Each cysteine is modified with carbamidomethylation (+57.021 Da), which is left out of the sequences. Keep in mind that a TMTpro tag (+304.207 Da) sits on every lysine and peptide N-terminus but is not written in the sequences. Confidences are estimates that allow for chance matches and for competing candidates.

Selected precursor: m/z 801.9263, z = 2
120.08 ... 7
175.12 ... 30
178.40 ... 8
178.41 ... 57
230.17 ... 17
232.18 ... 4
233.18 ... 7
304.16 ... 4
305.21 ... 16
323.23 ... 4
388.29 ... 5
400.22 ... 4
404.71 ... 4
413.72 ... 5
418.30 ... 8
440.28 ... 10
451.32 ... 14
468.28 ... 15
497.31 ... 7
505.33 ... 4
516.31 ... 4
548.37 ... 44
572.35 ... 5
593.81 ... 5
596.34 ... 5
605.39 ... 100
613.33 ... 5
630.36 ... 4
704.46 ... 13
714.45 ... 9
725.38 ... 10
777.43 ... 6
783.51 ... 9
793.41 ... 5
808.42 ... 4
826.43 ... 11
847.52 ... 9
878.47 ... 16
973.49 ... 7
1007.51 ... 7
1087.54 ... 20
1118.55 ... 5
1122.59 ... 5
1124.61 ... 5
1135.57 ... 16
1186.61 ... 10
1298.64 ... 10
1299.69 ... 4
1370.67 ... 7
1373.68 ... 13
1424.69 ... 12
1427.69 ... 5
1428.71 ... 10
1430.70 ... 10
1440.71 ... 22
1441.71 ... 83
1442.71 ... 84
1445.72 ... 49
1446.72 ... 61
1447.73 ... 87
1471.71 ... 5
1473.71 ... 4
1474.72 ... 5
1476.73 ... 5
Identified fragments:
175.12  y1
304.16  y2
516.31  y4
630.36  y5
777.43  y6
878.47  y7
1007.51  y8
1135.57  y9
468.28  b1
596.34  b2
725.38  b3
826.43  b4
973.49  b5
1087.54  b6
1186.61  b7
1299.69  b8
400.22  y3-17
613.33  y5-17
1118.55  y9-17
808.42  b4-18
440.28  a1
793.41  prec-17^2
120.08  immonium F
305.21  tag ion
Proposed peptide: YQETFNVIER, 99%
Mods: only the fixed ones; Chemical formula: C66[13C]7H112N16[15N]2O22; Calculated mass: 1601.8374 Da; Error: +0.4 ppm; Intensity explained: 22%; Bonds covered: 9 of 9; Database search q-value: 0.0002; Protein's organism: Homo sapiens; Precursor neutral mass: 1601.838 Da; Residues whose order the peaks leave open: none

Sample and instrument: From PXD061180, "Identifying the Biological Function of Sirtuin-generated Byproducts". Organism: Homo sapiens. Experimental condition: strain: HCT116; material: cell lysate; extract: soluble fraction after 48-58 °C heat gradient; multiplexed treatments: water control, O-acetyl-ADP-ribose, ADP-ribose, nicotinamide, NAD, AMP (1 mM each). Protease for the digest: trypsin. Instrument: Orbitrap Fusion Lumos (fragmentation by HCD).